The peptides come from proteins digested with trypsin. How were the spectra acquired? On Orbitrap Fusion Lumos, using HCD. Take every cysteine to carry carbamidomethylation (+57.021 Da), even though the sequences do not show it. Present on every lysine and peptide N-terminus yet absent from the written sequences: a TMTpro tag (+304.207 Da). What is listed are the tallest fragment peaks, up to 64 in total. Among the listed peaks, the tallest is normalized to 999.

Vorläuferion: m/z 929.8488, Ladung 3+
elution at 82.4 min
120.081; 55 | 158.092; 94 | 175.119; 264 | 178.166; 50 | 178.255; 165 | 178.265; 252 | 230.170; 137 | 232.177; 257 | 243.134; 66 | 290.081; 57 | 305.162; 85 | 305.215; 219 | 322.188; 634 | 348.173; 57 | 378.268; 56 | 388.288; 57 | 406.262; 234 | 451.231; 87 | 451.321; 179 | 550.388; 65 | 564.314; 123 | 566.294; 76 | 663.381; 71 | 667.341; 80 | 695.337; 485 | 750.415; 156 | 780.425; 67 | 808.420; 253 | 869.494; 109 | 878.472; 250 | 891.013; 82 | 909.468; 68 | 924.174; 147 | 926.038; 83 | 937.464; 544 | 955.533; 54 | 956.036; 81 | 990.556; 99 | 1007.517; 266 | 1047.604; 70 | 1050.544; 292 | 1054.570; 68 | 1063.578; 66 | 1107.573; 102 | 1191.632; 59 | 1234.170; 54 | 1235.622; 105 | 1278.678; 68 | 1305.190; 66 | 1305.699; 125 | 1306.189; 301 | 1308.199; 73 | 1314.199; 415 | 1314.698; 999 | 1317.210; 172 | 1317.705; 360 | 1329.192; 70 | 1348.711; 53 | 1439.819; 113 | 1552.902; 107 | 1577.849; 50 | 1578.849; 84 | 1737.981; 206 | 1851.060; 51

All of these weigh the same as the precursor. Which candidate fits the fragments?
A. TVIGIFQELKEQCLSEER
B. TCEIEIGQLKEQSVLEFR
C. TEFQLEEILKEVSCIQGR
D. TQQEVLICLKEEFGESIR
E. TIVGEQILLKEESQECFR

B: TCEIEIGQLKEQSVLEFR.

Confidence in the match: secure
Matched peaks: 175.12: y1, 322.19: y2, 451.23: y3, 564.31: y4, 663.38: y5, 750.42: y6, 878.47: y7, 1007.52: y8, 1439.82: y9, 1552.90: y10, 1737.98: y12, 869.49: y12²⁺, 1851.06: y13, 926.04: y13²⁺, 990.56: y14²⁺, 1191.63: y17²⁺, 406.26: b1, 566.29: b2, 695.34: b3, 808.42: b4, 937.46: b5, 1050.54: b6, 1107.57: b7, 1235.62: b8, 1348.71: b9, 891.01: b10²⁺, 955.53: b11²⁺, 158.09: y1-NH3, 305.16: y2-NH3, 1054.57: b13-NH3²⁺, 378.27: a1, 667.34: a3, 780.43: a4, 909.47: a5, 924.17: parent-NH3³⁺, 243.13: int EI, 290.08: int CE, 120.08: immonium F, 305.22: tag ion, 956.04: b11²⁺ 13C